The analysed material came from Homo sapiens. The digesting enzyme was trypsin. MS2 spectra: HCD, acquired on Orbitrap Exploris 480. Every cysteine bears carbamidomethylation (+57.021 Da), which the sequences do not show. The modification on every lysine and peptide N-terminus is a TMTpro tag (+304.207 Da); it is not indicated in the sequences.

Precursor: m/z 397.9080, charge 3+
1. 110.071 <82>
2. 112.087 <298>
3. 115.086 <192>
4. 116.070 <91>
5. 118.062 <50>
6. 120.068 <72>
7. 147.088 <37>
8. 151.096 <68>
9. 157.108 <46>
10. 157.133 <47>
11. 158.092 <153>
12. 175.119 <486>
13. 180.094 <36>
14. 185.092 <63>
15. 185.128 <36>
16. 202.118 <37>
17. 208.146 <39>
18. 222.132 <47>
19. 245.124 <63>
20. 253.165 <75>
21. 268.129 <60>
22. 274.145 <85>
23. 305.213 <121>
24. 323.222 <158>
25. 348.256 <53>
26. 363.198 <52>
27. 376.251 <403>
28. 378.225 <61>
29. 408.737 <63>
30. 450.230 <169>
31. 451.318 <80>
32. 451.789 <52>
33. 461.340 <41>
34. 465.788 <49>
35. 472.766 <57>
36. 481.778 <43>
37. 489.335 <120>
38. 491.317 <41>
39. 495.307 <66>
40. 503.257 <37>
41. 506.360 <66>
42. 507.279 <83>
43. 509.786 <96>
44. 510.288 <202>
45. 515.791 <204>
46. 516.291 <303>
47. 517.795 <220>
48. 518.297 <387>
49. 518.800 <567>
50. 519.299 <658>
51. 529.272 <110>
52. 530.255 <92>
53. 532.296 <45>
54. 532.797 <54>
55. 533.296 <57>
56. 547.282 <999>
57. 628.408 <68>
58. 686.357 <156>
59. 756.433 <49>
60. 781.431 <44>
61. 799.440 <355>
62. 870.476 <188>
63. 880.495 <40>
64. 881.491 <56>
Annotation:
175.119	y1 +R
363.198	y3 +TS
450.230	y4 +S
547.282	y5 +P
274.145	y5²⁺
408.737	y7²⁺ +LR
376.251	b1 +A
489.335	b2 +L
323.222	b3²⁺ +R
465.788	b6²⁺ +PST
157.108	y1-H2O
158.092	y1-NH3
245.124	y2-NH3
529.272	y5-H2O
530.255	y5-NH3
686.357	y6-NH3
799.440	y7-NH3
628.408	b3-NH3
348.256	a1
461.340	a2
185.092	int PS
112.087	imm(R-NH3)
305.213	cleaved tag
Peptide candidates:
1. ALRPSTSR (very high)
Elemental formula: C44[13C]7H91N15[15N]2O15
Calculated mass: 1190.7056 Da
Error: -2.9 ppm
Matched intensity: 47%
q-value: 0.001
Taxon: Homo sapiens
Order taken from the database: none